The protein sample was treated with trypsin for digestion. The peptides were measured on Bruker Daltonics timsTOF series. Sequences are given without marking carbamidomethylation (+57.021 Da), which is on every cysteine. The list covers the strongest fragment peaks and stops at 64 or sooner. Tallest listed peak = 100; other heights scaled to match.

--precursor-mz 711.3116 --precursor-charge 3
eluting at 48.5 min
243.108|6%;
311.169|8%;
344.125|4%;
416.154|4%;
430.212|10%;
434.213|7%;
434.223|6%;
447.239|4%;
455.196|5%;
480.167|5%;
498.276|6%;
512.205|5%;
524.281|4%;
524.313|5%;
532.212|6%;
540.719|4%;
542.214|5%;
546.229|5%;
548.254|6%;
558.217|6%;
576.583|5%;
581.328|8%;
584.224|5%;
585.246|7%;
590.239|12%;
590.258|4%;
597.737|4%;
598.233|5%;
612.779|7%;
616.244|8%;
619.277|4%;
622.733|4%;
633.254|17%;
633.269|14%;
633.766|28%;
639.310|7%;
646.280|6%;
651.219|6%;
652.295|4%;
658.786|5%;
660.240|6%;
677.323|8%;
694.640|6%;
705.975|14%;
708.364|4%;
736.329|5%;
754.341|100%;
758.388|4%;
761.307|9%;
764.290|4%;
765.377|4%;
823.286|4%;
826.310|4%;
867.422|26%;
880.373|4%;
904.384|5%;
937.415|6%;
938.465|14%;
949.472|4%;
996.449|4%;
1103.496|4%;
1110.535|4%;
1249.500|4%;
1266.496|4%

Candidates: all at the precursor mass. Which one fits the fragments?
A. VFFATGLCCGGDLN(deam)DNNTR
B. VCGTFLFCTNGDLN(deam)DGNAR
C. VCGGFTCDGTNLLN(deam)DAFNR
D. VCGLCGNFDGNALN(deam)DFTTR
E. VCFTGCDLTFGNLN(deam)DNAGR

D fits best.

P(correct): 0.99
Peaks accounted for: 524.281 -> y4; 639.310 -> y5 +D; 754.341 -> y6 +N(deam); 867.422 -> y7 +L; 434.213 -> y7 2+; 938.465 -> y8 +A; 612.779 -> y11 2+ +DGN; 430.212 -> b4; 590.239 -> b5 +C; 761.307 -> b7 +GN; 736.329 -> y6-H2O; 243.108 -> internal GNA